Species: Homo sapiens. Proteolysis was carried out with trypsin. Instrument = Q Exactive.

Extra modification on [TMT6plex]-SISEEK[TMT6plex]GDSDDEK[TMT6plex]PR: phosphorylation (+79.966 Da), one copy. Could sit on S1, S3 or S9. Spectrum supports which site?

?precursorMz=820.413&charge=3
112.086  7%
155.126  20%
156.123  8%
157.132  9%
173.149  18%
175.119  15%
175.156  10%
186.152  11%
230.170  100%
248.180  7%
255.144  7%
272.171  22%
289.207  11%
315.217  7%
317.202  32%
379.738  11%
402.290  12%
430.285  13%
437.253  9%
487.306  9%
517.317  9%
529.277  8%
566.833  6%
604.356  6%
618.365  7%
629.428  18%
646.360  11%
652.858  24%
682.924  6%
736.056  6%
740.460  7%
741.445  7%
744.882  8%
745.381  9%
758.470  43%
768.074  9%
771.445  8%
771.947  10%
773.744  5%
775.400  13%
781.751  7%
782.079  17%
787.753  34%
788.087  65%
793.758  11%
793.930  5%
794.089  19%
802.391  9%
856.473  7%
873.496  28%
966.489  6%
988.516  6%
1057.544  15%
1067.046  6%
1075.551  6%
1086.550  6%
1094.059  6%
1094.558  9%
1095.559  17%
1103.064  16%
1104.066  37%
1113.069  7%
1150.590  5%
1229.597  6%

Result: site S9, [TMT6plex]-SISEEK[TMT6plex]GDS[Phospho]DDEK[TMT6plex]PR. The fragment evidence, b4 at 646.360, b8(2+) at 652.858 and b5 at 775.400, agrees with S9 but not with S3. Checked against b1 at 317.202, b2 at 430.285 and b8(2+) at 652.858: S9 fits, no fit for S1.

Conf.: 99%
Annotation: y1 175.119, y2 272.171, y3 629.428, y3(2+) 315.217, y4 758.470, y4(2+) 379.738, y5 873.496, y5(2+) 437.253, y6 988.516, b1 317.202, b2 430.285, b3 517.317, b4 646.360, b5 775.400, b6(2+) 566.833, b8(2+) 652.858, y2-NH3 255.144, y4-H2O 740.460, y4-NH3 741.445, y5-NH3 856.473, y7-H3PO4 1057.544, y7-H3PO4(2+) 529.277, y9-H3PO4 1229.597, y10-H3PO4(2+) 793.930, y13-H3PO4(2+) 966.489, b10-H3PO4(2+) 744.882, b11-H3PO4(2+) 802.391, a1 289.207, a2 402.290, a4 618.365, parent-H3PO4(3+) 787.753, int(EK[TMT6plex]) 487.306, immonium R-NH3 112.086, whole tag 230.170, b10-H3PO4(2+) M+1 745.381, parent-H3PO4(3+) M+1 788.087